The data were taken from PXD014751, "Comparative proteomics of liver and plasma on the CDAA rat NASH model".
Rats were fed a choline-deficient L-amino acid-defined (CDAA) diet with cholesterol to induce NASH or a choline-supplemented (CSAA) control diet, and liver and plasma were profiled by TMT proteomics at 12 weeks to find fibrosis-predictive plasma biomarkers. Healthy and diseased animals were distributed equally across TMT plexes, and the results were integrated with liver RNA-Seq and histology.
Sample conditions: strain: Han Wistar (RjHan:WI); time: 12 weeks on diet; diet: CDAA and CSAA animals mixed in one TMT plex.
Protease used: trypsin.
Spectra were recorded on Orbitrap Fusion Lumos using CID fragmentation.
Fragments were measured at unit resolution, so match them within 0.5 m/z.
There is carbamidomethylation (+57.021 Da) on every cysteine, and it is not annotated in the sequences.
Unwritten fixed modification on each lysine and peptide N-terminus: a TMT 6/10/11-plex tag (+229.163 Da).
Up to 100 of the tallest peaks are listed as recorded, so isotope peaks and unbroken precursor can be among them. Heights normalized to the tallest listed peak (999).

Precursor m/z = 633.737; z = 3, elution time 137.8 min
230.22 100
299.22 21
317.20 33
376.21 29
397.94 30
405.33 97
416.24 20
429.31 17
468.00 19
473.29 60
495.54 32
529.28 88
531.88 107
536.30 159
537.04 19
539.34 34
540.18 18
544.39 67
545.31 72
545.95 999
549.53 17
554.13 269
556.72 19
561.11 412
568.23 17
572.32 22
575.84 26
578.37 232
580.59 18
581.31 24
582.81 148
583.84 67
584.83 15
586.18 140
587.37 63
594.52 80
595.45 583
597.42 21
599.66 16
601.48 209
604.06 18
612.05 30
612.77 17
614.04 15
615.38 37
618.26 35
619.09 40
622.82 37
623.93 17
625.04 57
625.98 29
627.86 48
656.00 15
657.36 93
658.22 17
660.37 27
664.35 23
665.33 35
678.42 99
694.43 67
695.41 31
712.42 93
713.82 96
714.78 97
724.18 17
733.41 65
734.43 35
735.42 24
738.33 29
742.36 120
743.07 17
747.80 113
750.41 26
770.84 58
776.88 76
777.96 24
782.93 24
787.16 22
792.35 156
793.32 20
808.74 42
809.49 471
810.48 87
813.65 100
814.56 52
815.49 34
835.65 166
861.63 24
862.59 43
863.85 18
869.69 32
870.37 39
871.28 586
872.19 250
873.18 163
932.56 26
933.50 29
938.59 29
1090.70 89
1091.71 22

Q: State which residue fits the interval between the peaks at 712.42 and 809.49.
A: Subtraction gives 97.07, which matches the residue mass of proline (P) (97.05).

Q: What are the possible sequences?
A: SVGLFKPPAAKP
Estimated confidence: near certain
Runners-up: none found

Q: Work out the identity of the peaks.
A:
| m/z | ion |
|---|---|
| 544.39 | y3 |
| 615.38 | y4 |
| 712.42 | y5 |
| 809.49 | y6 |
| 405.33 | y6(2+) |
| 657.36 | y8(2+) |
| 742.36 | y10(2+) |
| 792.35 | y11(2+) |
| 317.20 | b1 |
| 733.41 | b5 |
| 1090.70 | b6 |
| 545.95 | b6(2+) |
| 594.52 | b7(2+) |
| 678.42 | b9(2+) |
| 595.45 | b11(3+) |
| 597.42 | y4-H2O |
| 586.18 | b4 or b7-NH3(2+) |
| 713.82 | y9(2+) or b10(2+) |
| 734.43 | b5 13C |
| 810.48 | y6 13C |
| 1091.71 | b6 13C |

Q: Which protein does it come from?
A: Similar to RIKEN cDNA 2010011I20 (Predicted), isoform CRA_a (Fam210b, F7FD17), residues 179 to 190.

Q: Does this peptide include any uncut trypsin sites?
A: No, none.